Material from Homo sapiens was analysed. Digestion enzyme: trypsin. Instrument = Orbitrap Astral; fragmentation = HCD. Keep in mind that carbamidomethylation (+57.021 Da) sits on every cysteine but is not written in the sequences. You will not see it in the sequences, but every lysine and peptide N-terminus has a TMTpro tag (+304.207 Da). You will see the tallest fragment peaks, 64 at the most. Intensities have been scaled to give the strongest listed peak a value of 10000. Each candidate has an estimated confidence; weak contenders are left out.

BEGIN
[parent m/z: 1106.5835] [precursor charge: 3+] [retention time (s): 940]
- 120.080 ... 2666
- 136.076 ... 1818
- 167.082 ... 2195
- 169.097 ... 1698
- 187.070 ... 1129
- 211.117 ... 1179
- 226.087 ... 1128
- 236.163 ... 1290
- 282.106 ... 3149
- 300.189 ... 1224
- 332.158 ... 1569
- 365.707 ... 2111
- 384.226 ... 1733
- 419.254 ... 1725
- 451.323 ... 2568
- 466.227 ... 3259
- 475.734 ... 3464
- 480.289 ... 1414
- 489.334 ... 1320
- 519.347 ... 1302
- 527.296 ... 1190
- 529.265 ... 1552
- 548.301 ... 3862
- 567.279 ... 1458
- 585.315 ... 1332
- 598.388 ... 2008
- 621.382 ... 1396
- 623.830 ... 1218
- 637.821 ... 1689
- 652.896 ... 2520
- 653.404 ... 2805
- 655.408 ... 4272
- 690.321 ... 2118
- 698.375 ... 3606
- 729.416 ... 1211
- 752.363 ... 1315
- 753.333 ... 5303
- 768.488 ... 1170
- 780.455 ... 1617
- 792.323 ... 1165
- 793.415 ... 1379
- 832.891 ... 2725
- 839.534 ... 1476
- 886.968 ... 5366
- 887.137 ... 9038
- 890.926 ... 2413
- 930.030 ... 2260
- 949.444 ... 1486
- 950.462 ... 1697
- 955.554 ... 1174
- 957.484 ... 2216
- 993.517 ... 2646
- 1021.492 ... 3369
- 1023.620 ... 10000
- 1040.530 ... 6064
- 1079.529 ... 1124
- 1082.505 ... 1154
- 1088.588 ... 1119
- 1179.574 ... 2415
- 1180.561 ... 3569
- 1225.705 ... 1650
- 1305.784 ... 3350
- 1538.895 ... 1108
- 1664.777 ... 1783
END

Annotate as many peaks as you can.
120.080,immonium F
332.158,internal PSF
419.254,b1
451.323,y1
548.301,b2
598.388,y2
652.896,y10++
655.408,y3
690.321,b3-H2O
768.488,y4
839.534,y5
950.462,b5
1021.492,b6
1023.620,y7
1179.574,b8
1538.895,y12
1664.777,b12-H2O

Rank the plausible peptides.
NECLEAGTLFQDPSFPAIPSALGFK [99%]

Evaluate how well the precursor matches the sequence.
The m/z calculates to 1106.5839, so the error is -0.4 ppm.

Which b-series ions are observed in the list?
b1, b2, b5, b6 and b8.

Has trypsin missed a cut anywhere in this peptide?
No.